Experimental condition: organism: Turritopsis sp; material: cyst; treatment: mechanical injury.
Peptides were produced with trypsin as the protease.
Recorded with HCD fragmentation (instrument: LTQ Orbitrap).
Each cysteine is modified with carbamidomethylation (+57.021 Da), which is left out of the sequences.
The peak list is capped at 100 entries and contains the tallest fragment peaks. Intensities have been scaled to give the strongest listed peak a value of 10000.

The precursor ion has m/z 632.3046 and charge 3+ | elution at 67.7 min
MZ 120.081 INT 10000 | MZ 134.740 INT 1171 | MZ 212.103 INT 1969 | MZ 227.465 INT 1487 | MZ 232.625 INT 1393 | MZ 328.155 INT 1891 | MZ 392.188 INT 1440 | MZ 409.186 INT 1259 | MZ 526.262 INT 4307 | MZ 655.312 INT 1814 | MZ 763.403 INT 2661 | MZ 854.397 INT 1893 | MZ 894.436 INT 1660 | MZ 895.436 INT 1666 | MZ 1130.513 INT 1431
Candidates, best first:
* (+26.02)-NATNVEQAFMTMAAEIK, probability 0.40
* something unlisted, probability 0.60
Observed mass: 1893.892 Da
Ion assignments:
- immonium F, 120.081
- b2, 212.103
- b4-H2O, 409.186
- b5, 526.262
- b6, 655.312
- y7, 763.403
- b8, 854.397
- y8, 894.436
- y8 M+1, 895.436